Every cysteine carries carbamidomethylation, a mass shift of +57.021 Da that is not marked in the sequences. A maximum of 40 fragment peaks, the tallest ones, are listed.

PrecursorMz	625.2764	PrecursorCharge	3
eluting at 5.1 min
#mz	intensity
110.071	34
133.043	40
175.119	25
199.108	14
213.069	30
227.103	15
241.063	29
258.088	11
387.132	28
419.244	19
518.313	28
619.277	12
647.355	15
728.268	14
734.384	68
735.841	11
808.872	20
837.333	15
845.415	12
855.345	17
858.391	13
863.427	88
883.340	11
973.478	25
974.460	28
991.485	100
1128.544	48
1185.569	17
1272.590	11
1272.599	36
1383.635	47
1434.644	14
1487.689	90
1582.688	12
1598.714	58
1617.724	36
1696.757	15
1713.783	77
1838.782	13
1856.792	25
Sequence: CPESQSGHQESEVLMR, secure, 99%
Modified residues: only the fixed ones; Elemental formula: C74H120N24O29S2; Precursor mass error: -1.1 ppm; Intensity explained: 84%; Bond coverage: 13 of 15; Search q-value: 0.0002; Order not shown by the fragments: S4-Q5, L14-M15
Ions assigned: {"H immonium": 110.07, "a1": 133.04, "y1": 175.12, "PE-CO internal": 199.11, "PE internal": 227.10, "b2": 258.09, "b3": 387.13, "y3": 419.24, "y4": 518.31, "p-H2O^3": 619.28, "y5": 647.36, "b7-H2O": 728.27, "y6": 734.38, "y13-NH3^2": 735.84, "y14^2": 808.87, "y7-H2O": 845.42, "a8": 855.35, "y7": 863.43, "b8": 883.34, "y8-H2O": 973.48, "y8-NH3": 974.46, "y8": 991.49, "y9": 1128.54, "y10": 1185.57, "y11": 1272.60, "y12-NH3": 1383.64, "y13": 1487.69, "y14-H2O": 1598.71, "y15-NH3": 1696.76, "y15": 1713.78}

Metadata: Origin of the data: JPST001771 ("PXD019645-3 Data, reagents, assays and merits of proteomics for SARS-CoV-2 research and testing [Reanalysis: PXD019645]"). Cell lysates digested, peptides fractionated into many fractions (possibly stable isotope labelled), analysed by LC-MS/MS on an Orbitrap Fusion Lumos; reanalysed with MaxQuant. Sample details: material: cells. The digest was prepared with trypsin. For these measurements the instrument was Orbitrap Fusion Lumos.